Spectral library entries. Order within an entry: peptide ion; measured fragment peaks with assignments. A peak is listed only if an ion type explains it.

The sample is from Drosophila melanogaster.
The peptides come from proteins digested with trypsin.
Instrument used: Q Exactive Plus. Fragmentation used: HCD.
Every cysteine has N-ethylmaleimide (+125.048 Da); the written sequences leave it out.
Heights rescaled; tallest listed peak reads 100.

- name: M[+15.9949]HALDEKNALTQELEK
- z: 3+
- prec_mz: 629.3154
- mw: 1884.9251
- (130.087 | 25) [y1-NH3]
- (147.113 | 43) [y1]
- (158.093 | 17) [internal NA-CO]
- (186.087 | 14) [internal NA]
- (221.104 | 52) [b2-CH4SO]
- (230.113 | 9) [internal TQ]
- (258.145 | 19) [y2-H2O]
- (276.156 | 16) [y2]
- (285.102 | 67) [b2]
- (292.140 | 11) [b3-CH4SO]
- (356.139 | 43) [b3]
- (389.239 | 16) [y3]
- (469.220 | 21) [b4]
- (469.707 | 13) [b8-NH3++]
- (472.241 | 9) [internal LTQE]
- (478.217 | 12) [b8++]
- (513.738 | 24) [b9++]
- (520.251 | 16) [b5-CH4SO]
- (570.280 | 11) [b10++]
- (580.303 | 13) [y15+++]
- (584.251 | 56) [b5]
- (587.326 | 11) [y10++]
- (607.984 | 34) [precursor-CH4SO+++]
- (623.310 | 15) [precursor-H2O+++]
- (623.642 | 46) [precursor-NH3+++]
- (642.843 | 16) [y11-H2O++]
- (646.339 | 15) [y5]
- (649.295 | 9) [b6-CH4SO]
- (651.848 | 25) [y11++]
- (709.360 | 12) [y12++]
- (713.293 | 44) [b6]
- (747.388 | 100) [y6]
- (749.353 | 10) [b13++]
- (765.906 | 20) [y13++]
- (766.407 | 21) [y13++ isotope]
- (792.910 | 11) [y14-NH3++]
- (801.423 | 64) [y14++]
- (841.386 | 16) [b7]
- (860.473 | 80) [y7]
- (869.949 | 17) [y15++]
- (931.509 | 61) [y8]
- (1045.552 | 53) [y9]
//
Match confidence: 0.99

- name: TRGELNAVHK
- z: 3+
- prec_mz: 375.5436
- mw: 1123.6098
- (84.045 | 16) [immonium E-H2O]
- (84.081 | 30) [immonium K-NH3]
- (86.097 | 100) [immonium L/I]
- (87.056 | 29) [immonium N]
- (102.056 | 10) [immonium E]
- (110.072 | 29) [immonium H]
- (112.087 | 5) [immonium R-NH3]
- (129.103 | 36) [y1-H2O]
- (130.087 | 13) [y1-NH3]
- (147.113 | 37) [y1]
- (158.092 | 5) [b3++]
- (222.613 | 9) [b4++]
- (227.642 | 6) [y4++]
- (237.135 | 8) [internal VH]
- (241.129 | 5) [b2-NH3]
- (258.156 | 4) [b2]
- (276.150 | 6) [y5-NH3++]
- (279.156 | 5) [b5++]
- (284.172 | 23) [y2]
- (308.171 | 6) [internal AVH]
- (336.176 | 5) [b6++]
- (341.205 | 5) [y6++]
- (369.540 | 6) [precursor-H2O+++]
- (369.869 | 29) [precursor-NH3+++]
- (383.240 | 15) [y3]
- (416.226 | 9) [a4]
- (444.221 | 72) [b4]
- (454.277 | 28) [y4]
- (529.310 | 5) [a5]
- (539.292 | 5) [b5-H2O]
- (551.294 | 11) [y5-NH3]
- (557.305 | 23) [b5]
- (568.320 | 16) [y5]
- (671.347 | 12) [b6]
//
Match confidence: 0.99

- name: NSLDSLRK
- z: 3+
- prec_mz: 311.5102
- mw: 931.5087
- (74.061 | 17) [y1++]
- (84.081 | 54) [immonium K-NH3]
- (86.097 | 100) [immonium L/I]
- (87.056 | 33) [a1]
- (88.040 | 24) [immonium D]
- (129.102 | 37) [y1-H2O]
- (130.087 | 21) [y1-NH3]
- (147.113 | 45) [y1]
- (174.087 | 14) [a2]
- (252.168 | 26) [y4++]
- (309.682 | 58) [y5++]
- (409.740 | 11) [y7++]
- (503.329 | 23) [y4]
- (618.357 | 14) [y5]
//
Match confidence: 0.95

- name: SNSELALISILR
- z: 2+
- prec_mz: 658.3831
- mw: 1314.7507
- (102.055 | 4) [immonium E]
- (174.088 | 8) [a2]
- (175.119 | 21) [y1]
- (185.056 | 11) [b2-NH3]
- (185.129 | 4) [internal LA]
- (199.071 | 6) [internal SE-H2O]
- (201.123 | 5) [internal IS]
- (202.082 | 58) [b2]
- (217.082 | 11) [internal SE]
- (271.104 | 12) [b3-H2O]
- (272.088 | 5) [b3-NH3]
- (288.203 | 9) [y2]
- (289.115 | 14) [b3]
- (312.156 | 8) [internal SEL-H2O]
- (330.165 | 8) [internal SEL]
- (400.147 | 22) [b4-H2O]
- (401.130 | 10) [b4-NH3]
- (401.287 | 7) [y3]
- (418.157 | 12) [b4]
- (488.319 | 48) [y4]
- (513.232 | 7) [b5-H2O]
- (514.215 | 5) [b5-NH3]
- (584.268 | 5) [b6-H2O]
- (585.253 | 5) [b6-NH3]
- (601.404 | 52) [y5]
- (602.277 | 5) [b6]
- (698.338 | 4) [b7-NH3]
- (714.487 | 66) [y6]
- (785.525 | 100) [y7]
- (898.609 | 62) [y8]
- (1027.651 | 24) [y9]
- (1114.683 | 35) [y10]
//
Match confidence: 0.99